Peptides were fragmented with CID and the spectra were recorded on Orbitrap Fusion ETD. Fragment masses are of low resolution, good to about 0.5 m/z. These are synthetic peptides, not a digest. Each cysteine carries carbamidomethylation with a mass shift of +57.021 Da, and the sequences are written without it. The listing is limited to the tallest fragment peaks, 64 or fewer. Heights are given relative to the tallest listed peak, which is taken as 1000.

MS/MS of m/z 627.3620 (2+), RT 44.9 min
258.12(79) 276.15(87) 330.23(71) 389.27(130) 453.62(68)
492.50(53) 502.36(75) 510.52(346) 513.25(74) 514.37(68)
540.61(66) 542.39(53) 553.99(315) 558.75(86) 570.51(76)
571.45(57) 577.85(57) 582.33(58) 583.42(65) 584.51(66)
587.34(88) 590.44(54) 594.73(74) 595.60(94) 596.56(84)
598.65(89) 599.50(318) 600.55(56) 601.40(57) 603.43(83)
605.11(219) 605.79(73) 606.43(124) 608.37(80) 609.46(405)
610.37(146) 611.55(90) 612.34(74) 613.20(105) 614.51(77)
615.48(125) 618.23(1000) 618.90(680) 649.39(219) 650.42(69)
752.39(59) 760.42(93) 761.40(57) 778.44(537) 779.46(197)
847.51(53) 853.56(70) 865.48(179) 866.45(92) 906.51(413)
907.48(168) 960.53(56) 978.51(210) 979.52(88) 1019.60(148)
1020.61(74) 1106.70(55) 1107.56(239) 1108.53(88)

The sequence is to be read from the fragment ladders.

With m/z 627.3620 and charge 2+, the precursor has a neutral mass of 1252.709 Da.

y series, read from the C-terminus, starting from water plus a proton (19.018):
y2 276.15: +257.13 = a gap consistent with A + W, or C(+57.02) + P, or E + K/Q, or R + T
y3 389.27: +113.12 = L/I
y4 502.36: +113.09 = L/I
y5 649.39: +147.03 = F
y6 778.44: +129.05 = E
y7 906.51: +128.07 = K/Q
y8 1019.60: +113.09 = L/I
y9 1106.70: +87.10 = S
From: last y ion; to: whole peptide (MH+); difference: 147.02 = F

b series, N-terminal end first, starting from the mass of a proton (1.007):
b? 752.39: +751.38 = a gap, left open
b? 865.48: +113.09 = L/I
b? 978.51: +113.03 = L/I
b? 1107.56: +129.05 = E
The last b ion falls 128.15 short of MH+ minus water, which corresponds to K/Q

matched_peptide = FSIKEFILEK; calculated_mass = 1252.707 Da. These steps cannot tell L from I or K from Q.

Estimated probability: 99%
Fragment annotation: precursor-H2O²⁺ = 618.23, y6 = 778.44, y7 = 906.51, y8²⁺ = 510.52, y9²⁺ = 553.99, b9 = 1107.56, y5 = 649.39, b8 = 978.51, y6 13C = 779.46, b7 = 865.48, y7 13C = 907.48, y8 = 1019.60, y3 = 389.27, y6-H2O = 760.42, b7 13C = 866.45, b5-H2O = 587.34, b9 13C = 1108.53, b8 13C = 979.52, y2 = 276.15, y2-H2O = 258.12, y4 = 502.36, y8 13C = 1020.61, b3-H2O = 330.23, y5 13C = 650.42, b6 = 752.39, b8-H2O = 960.53, y9 = 1106.70, b7-H2O = 847.51